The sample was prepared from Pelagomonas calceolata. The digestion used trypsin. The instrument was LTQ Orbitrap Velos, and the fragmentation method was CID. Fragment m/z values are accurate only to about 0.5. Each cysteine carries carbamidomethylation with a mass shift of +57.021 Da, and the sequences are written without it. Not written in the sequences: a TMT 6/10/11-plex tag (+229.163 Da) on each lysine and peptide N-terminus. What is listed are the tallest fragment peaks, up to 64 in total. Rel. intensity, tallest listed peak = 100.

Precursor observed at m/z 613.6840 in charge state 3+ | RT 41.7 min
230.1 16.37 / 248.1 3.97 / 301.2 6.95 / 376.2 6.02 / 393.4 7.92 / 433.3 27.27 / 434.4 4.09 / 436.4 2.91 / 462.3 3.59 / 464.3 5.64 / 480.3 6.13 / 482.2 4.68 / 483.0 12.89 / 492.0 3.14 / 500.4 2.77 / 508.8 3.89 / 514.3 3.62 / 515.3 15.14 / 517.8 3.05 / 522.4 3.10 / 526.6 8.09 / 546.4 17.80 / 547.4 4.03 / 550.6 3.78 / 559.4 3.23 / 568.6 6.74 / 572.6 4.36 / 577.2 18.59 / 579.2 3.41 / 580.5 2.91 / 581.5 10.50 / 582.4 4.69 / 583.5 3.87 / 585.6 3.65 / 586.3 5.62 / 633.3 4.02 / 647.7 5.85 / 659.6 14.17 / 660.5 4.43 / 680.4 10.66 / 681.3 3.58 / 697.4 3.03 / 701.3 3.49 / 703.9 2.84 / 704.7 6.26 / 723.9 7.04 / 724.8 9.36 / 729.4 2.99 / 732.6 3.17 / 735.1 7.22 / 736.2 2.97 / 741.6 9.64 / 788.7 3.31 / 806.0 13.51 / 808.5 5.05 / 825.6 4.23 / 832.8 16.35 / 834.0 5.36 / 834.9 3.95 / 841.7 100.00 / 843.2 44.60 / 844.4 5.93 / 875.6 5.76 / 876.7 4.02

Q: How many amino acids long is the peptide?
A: It contains 12 residues.

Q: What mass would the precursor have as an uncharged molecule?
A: 1838.030 Da, where the mass equals 3 times (m/z − 1.00728).

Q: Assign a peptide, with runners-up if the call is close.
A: YSEAQRSELLGK
Certainty: 99%
Other contenders: none close

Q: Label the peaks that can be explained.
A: y1 at 376.2 | y2 at 433.3 | y2 13C at 434.4 | b2-H2O at 462.3 | b2 at 480.3 | b6 2+ at 483.0 | b7 2+ at 526.6 | y3 at 546.4 | y3 13C at 547.4 | y8 2+ at 580.5 | y4 at 659.6 | y4 13C at 660.5 | b4 or y10 2+ at 680.4 | b10 2+ at 703.9 | b5 at 808.5 | y6 at 875.6 | y6 13C at 876.7